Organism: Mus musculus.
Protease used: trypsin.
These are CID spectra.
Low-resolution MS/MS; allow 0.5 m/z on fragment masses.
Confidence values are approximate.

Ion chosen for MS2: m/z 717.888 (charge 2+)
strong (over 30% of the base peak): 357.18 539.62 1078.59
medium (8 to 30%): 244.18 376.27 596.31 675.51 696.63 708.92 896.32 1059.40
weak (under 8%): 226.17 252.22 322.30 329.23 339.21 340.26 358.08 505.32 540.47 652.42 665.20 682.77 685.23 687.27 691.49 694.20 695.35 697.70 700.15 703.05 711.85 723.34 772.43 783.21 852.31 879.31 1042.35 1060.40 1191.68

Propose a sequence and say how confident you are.
NEIPEEALYK(tmt)
Match confidence: almost certain

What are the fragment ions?
376.27 y1+ | 652.42 y3+ | 723.34 y4+ | 852.31 y5+ | 1078.59 y7+ | 1191.68 y8+ | 596.31 y8++ | 244.18 b2+ | 357.18 b3+ | 783.21 b7+ | 896.32 b8+ | 1059.40 b9+ | 226.17 b2-H2O+ | 339.21 b3-H2O+ | 340.26 b3-NH3+ | 694.20 b6-H2O+ | 695.35 b6-NH3+ | 879.31 b8-NH3+ | 1042.35 b9-NH3+ | 329.23 a3+ | 539.62 y2+ or y7++ | 708.92 parent-H2O++ | 358.08 b3+ M+1 | 1060.40 b9+ M+1

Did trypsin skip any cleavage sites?
No, none.

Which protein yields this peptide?
Plasma membrane calcium-transporting ATPase 1 (Atp2b1, G5E829), residues 565 to 574.